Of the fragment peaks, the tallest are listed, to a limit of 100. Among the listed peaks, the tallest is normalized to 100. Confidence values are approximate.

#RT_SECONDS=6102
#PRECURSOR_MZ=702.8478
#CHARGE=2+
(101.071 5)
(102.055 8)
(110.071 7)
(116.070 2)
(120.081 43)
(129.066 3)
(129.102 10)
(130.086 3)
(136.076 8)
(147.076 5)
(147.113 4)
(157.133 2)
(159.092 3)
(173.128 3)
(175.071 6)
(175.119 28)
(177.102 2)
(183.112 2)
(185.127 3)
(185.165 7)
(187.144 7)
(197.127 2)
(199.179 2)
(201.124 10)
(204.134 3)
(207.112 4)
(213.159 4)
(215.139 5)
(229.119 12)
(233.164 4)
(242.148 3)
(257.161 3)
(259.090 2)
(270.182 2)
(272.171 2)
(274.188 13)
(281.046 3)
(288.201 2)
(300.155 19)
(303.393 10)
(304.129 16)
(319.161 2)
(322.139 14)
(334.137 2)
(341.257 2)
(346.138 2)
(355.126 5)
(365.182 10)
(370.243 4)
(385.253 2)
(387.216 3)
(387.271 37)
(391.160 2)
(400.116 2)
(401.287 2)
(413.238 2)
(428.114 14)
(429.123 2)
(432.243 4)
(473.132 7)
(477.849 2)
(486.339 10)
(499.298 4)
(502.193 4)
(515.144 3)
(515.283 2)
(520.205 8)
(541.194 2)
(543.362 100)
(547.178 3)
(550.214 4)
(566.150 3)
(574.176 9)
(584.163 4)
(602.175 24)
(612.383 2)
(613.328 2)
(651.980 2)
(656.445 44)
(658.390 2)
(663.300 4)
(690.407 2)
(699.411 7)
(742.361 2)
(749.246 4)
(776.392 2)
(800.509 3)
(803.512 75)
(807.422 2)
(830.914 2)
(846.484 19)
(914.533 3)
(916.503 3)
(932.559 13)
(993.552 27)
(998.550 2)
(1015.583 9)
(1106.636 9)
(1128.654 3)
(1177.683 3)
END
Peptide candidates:
#1 SSFC[+47.9847]EFIGVLVR (prob. 90%)
Mods: trioxidation on C4
Formula: C62H97N15O20S
Calculated monoisotopic mass: 1403.6755 Da
Matched intensity: 59%
Cleavages seen: 10 of 11
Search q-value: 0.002
From protein: Cohesin subunit SA-2 (STAG2, Q8N3U4)
Residues: 173-184
Taxon: Homo sapiens
Precursor neutral mass: 1403.681 Da
Fragment matches: Imm-E (102.055) | Imm-F (120.081) | a2 (147.076) | b2 (175.071) | y1 (175.119) | internal VL-28 (185.165) | internal VL (213.159) | y2-17 (257.161) | internal IGV (270.182) | y2 (274.188) | internal C[+47.9847]E (281.046) | b3-18 (304.129) | b3 (322.139) | y3-17 (370.243) | y3 (387.271) | internal FC[+47.9847]E (428.114) | b4 (473.132) | y4 (486.339) | internal SFC[+47.9847]E (515.144) | internal C[+47.9847]EFI (541.194) | y5 (543.362) | b5-18 (584.163) | b5 (602.175) | y6 (656.445) | b6 (749.246) | y7 (803.512) | y8 (932.559)

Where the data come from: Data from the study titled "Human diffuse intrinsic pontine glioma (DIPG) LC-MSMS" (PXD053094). Sample from Homo sapiens. Sample details: material: anti-Flag immunoprecipitate from whole-cell lysate; extract: Flag affinity pull-down, SDS-PAGE gel bands. Digestion was done with trypsin. Acquisition: HCD on Q Exactive HF.